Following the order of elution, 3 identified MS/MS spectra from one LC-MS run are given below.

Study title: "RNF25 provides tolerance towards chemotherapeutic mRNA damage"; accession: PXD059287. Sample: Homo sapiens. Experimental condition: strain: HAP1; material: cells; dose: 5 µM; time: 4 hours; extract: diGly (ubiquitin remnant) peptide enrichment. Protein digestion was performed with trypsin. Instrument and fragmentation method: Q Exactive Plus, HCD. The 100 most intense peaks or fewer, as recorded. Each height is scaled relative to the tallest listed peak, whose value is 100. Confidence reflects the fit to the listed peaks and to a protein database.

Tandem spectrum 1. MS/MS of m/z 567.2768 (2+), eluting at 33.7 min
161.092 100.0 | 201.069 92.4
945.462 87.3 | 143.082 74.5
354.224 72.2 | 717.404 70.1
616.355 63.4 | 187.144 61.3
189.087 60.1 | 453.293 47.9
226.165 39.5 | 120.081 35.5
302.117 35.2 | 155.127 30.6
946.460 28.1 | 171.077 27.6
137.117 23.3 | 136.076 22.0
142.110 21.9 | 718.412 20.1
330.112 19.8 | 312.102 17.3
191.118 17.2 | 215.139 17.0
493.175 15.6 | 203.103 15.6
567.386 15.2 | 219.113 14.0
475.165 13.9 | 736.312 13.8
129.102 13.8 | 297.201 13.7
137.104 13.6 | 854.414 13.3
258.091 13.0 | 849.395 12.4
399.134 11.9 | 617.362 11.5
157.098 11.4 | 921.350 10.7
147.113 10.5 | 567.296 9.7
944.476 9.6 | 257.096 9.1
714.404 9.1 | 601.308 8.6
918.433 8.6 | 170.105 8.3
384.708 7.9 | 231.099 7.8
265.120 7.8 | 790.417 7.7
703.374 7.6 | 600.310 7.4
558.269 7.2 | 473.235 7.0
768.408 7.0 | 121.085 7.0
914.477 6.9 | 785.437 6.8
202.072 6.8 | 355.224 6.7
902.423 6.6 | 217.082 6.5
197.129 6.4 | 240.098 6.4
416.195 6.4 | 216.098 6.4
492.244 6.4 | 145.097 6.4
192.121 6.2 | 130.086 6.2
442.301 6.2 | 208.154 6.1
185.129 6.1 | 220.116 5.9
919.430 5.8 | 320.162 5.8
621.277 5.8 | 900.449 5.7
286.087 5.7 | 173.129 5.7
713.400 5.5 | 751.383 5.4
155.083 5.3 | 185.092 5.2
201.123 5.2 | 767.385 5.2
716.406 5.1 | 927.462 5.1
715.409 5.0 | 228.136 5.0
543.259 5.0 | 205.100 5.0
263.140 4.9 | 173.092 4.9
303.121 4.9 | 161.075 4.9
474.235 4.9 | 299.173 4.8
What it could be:
#1 STC[+125.0477]TYVGAAK[+8.0142] (high, 90%)
Peak labels:
  161.09 a2
  945.46 y8
  143.08 internal AA
  354.22 y4
  717.40 y7
  616.36 y6
  189.09 b2
  453.29 y5
  226.17 y2
  302.12 internal TC[+125.0477]-CO
  155.13 y1
  946.46 y8 M+1
  171.08 b2-H2O
  137.12 y1-H2O
  136.08 immonium Y
  718.41 y7 M+1
  330.11 internal TC[+125.0477]
  312.10 internal TC[+125.0477]-H2O
  493.18 internal C[+125.0477]TY
  475.17 internal C[+125.0477]TY-H2O
  129.10 internal VG-CO
  297.20 y3
  399.13 b3-H2O
  617.36 y6 M+1
  157.10 internal VG
  265.12 internal TY
  558.27 parent-H2O²⁺
  473.24 y8²⁺
  355.22 y4 M+1
  208.15 y2-H2O
  320.16 internal YVG
  228.14 internal VGA
  263.14 internal YV
  303.12 internal TC[+125.0477]-CO M+1
  299.17 internal VGAA

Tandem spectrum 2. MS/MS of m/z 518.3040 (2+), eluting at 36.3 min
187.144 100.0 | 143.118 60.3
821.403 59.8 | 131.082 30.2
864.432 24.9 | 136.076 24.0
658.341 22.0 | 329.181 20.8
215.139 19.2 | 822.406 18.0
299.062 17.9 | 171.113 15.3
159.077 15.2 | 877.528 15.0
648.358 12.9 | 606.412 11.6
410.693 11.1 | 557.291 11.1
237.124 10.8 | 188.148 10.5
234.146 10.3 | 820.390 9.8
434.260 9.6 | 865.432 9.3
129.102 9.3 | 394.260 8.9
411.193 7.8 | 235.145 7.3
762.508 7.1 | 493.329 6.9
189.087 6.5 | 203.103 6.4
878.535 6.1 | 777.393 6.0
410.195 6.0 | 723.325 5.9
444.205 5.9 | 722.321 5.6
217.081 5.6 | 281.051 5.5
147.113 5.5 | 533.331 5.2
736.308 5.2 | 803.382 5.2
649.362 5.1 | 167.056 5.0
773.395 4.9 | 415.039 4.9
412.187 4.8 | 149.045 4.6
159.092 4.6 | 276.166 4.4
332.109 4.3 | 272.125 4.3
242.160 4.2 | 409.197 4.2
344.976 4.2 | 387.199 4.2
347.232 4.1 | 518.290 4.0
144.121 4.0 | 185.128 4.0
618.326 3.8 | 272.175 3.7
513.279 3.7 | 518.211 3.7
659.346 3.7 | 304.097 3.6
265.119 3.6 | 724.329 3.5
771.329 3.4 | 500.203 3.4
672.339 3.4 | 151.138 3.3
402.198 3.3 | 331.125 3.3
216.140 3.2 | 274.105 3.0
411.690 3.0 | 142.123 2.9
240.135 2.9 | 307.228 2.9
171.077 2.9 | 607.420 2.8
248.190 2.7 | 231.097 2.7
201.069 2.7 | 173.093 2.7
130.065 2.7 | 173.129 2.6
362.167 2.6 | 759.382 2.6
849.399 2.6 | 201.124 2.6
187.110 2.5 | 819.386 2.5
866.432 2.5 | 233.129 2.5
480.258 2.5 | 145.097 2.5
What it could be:
#1 SADGVIVSGVK(+4.03) (high, 90%)
Theoretical neutral mass: 1034.5910 Da; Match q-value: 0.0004; Order not shown by the fragments: S1-A2, G9-V10
Peak labels:
  131.08 a2
  159.08 b2
  877.53 y9
  606.41 y6
  394.26 y4
  762.51 y8
  493.33 y5
  878.54 y9 M+1
  412.19 b5-H2O
  151.14 y1
  331.13 b4
  274.11 b3
  307.23 y3
  607.42 y6 M+1

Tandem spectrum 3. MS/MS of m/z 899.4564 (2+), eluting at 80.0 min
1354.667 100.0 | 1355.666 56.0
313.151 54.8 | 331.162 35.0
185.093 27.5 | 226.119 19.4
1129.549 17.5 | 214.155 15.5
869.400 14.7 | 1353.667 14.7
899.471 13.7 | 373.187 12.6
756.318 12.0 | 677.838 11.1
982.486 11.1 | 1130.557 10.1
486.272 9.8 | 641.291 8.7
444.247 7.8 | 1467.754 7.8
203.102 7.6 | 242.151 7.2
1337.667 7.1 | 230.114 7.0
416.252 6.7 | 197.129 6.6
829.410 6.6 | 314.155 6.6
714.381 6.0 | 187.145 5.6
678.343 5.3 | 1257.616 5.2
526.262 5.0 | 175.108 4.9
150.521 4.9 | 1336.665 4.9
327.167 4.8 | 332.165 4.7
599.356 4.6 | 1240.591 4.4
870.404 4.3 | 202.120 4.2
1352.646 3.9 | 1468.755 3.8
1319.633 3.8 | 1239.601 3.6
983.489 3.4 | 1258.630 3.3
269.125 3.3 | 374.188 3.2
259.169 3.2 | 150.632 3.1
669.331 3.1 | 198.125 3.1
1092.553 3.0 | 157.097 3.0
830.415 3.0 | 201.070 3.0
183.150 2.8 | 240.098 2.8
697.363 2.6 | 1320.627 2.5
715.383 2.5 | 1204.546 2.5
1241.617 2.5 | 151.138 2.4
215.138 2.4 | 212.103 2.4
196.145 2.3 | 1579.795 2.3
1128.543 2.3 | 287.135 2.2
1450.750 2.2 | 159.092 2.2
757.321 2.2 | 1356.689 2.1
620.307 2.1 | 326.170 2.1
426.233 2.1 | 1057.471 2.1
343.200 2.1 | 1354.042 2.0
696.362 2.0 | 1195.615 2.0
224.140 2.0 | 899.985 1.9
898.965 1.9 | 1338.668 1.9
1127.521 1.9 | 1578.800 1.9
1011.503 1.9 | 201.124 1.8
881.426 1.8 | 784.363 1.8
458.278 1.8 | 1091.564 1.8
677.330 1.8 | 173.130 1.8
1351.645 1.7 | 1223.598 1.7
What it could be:
#1 TTQIPQFLLDDC[+125.0477]FK[+4.0251] (high, 90%)
Peak labels:
  1354.67 y10
  1355.67 y10 M+1
  313.15 b3-H2O
  331.16 b3
  185.09 b2-H2O
  226.12 internal PQ
  1129.55 y8
  214.16 internal QI-CO
  869.40 y6
  373.19 internal PQF
  756.32 y5
  677.84 y10²⁺
  982.49 y7
  1130.56 y8 M+1
  486.27 internal IPQF
  641.29 y4
  444.25 b4
  1467.75 y11
  203.10 b2
  242.15 internal QI
  1337.67 y10-H2O M+1
  230.11 internal TQ
  416.25 a4
  314.16 b3-H2O M+1
  714.38 internal PQFLLD
  678.34 y10²⁺ M+1
  1257.62 y9
  526.26 y3
  175.11 a2
  1336.67 y10-H2O
  332.17 b3 M+1
  599.36 internal PQFLL
  1240.59 y9-NH3
  870.40 y6 M+1
  202.12 internal TQ-CO
  1468.76 y11 M+1
  1239.60 y9-H2O
  983.49 y7 M+1
  374.19 internal PQF M+1
  669.33 y10-NH3²⁺
  198.13 internal PQ-CO
  715.38 internal PQFLLD M+1
  151.14 y1
  212.10 internal TQ-H2O
  1579.80 y12-NH3 M+1
  757.32 y5 M+1
  620.31 y9-H2O²⁺
  426.23 b4-H2O
  343.20 internal TQI
  1338.67 y10-H2O M+2
  1578.80 y12-NH3